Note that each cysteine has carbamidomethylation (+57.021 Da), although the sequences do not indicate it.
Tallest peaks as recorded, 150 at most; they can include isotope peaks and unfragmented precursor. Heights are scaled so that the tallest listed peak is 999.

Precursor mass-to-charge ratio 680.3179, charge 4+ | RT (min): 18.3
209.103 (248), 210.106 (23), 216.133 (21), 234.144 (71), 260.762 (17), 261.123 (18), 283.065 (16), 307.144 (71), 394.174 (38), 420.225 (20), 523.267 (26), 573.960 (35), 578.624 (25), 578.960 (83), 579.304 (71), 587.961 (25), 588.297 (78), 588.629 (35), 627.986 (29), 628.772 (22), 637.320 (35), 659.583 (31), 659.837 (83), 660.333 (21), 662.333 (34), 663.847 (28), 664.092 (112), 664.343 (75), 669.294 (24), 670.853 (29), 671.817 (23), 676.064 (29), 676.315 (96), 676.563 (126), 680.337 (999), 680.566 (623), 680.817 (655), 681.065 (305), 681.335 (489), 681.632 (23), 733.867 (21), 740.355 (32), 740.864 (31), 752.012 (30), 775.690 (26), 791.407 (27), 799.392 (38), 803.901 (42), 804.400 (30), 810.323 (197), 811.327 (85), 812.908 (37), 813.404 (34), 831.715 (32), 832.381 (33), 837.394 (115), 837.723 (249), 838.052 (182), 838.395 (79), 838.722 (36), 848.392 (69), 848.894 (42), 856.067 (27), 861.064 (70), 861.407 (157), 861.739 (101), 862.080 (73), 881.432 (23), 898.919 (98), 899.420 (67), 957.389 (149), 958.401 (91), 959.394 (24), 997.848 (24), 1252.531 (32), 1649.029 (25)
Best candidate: HAGSLINHRQSHQTGHFGCQACSK (prob. 90%)
PTMs: only the fixed ones; Chemical formula: C111H172N42O35S2; Backbone bonds with an ion: 10 of 23; From protein: Zinc finger protein 646 (ZNF646, O15015); Residues: 1214-1237; Species: Homo sapiens; Order not fixed by the main ion series: G3-Q13, G18-Q20, S23-K24
Ions assigned: 837.723 (y22+++ isotope) | 209.103 (b2+) | 810.323 (y7+) | 838.052 (y22+++ 2nd isotope) | 957.389 (y8+) | 837.394 (y22+++) | 811.327 (y7+ isotope) | 234.144 (y2+) | 861.064 (y23+++) | 803.901 (b15-H2O++) | 394.174 (y3+) | 812.908 (b15++) | 813.404 (b15++ isotope) | 1252.531 (y11+) | 804.400 (b15-H2O++ isotope) | 752.012 (b20+++) | 676.064 (prec-NH3++++) | 775.690 (b21+++) | 523.267 (b14+++) | 587.961 (b16+++) | 210.106 (b2+ isotope) | 881.432 (b16++) | 216.133 (y2-H2O+) | 733.867 (b13++)

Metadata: Organism of origin: Homo sapiens. Sample conditions: strain: U2OS; treatment: hydroxyurea; time: 2 h; extract: His10-SUMO-2 conjugate purification (denaturing). For digestion, trypsin was used. Ion dissociation was performed by HCD.